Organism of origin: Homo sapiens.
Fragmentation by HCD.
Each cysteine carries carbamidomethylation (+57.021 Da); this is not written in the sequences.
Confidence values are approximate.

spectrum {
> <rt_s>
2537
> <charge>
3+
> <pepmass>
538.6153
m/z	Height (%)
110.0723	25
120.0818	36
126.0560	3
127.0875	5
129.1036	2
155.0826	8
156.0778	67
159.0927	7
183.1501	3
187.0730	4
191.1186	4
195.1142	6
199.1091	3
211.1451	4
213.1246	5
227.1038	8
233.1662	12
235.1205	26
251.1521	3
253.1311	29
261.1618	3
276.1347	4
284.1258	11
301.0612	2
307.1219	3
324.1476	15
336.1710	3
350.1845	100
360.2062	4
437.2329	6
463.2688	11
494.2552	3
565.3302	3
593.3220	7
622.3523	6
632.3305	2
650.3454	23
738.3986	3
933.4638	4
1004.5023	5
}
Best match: WHLGVGPEGAFLPPH
Match confidence: 99%
Formula: C78H108N20O18
Calculated mass: 1612.8150 Da
Backbone bonds with an ion: 12 of 14
From protein: Arylsulfatase A (ARSA, P15289)
Protein positions: 124-138
Order taken from the database: W1-H2, P7-E8
Marked peaks:
  110.07 immonium H
  120.08 immonium F
  127.09 int. GP-CO
  155.08 int. GP
  156.08 y1
  159.09 immonium W
  183.15 int. LP-CO
  187.07 int. EG
  195.11 int. PP
  199.11 int. PE-CO
  211.15 int. LP
  227.10 int. PE
  233.17 int. FL-CO
  235.12 y2-H2O
  251.15 int. HL
  253.13 y2
  261.16 int. FL
  276.13 int. GAF
  284.13 int. GPE
  324.15 b2
  350.18 y3
  437.23 b3
  463.27 y4
  494.26 b4
  565.33 a5
  593.32 b5
  622.35 a6
  632.33 b6-H2O
  650.35 b6
  738.40 y7
  933.46 b9
  1004.50 b10